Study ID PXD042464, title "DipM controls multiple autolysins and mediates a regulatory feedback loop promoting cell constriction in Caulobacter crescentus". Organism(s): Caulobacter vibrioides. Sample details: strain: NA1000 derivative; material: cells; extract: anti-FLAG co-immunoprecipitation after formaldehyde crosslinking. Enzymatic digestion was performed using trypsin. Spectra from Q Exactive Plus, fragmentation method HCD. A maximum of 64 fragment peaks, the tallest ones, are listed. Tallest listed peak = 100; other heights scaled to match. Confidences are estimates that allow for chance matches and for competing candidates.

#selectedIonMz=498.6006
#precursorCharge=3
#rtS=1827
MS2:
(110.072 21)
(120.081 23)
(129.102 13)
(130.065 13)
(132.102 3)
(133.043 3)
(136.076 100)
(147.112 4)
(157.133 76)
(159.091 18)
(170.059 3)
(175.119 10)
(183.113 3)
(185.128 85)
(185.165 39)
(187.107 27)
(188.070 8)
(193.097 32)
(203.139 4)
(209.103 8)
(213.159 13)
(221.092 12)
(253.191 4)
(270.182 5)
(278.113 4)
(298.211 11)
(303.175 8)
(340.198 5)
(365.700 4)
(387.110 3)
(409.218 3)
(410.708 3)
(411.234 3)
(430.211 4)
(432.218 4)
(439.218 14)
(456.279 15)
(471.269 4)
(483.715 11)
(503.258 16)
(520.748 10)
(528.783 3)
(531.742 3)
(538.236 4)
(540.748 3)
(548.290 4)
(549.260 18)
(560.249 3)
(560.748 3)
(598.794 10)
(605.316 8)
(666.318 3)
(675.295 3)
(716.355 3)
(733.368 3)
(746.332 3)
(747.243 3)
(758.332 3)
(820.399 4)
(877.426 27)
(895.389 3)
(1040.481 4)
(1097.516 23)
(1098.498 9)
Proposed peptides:
  IAIVGYGSQGHAHAL (confident)
Elemental formula: C67H104N20O19 | Theoretical neutral mass: 1492.7787 Da | Explained intensity: 70% | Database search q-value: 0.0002 | Organism: Caulobacter vibrioides | Observed mass: 1492.780 Da
Peak annotations: 110.072 imm. H, 132.102 y(1), 136.076 imm. Y, 157.133 a(2), 185.128 b(2), 185.165 int(IV-CO), 193.097 int(GY-CO), 203.139 y(2), 209.103 int(HA), 213.159 int(IV), 221.092 int(GY), 270.182 int(IVG), 278.113 int(GYG), 298.211 b(3), 340.198 y(3), 410.708 y(8)++, 411.234 y(4), 430.211 y(9)-H2O++, 439.218 y(9)++, 520.748 y(10)++, 540.748 y(11)-NH3++, 548.290 y(5), 549.260 y(11)++, 598.794 y(12)++, 605.316 y(6), 716.355 y(7)-NH3, 733.368 y(7), 820.399 y(8), 877.426 y(9), 1040.481 y(10), 1097.516 y(11)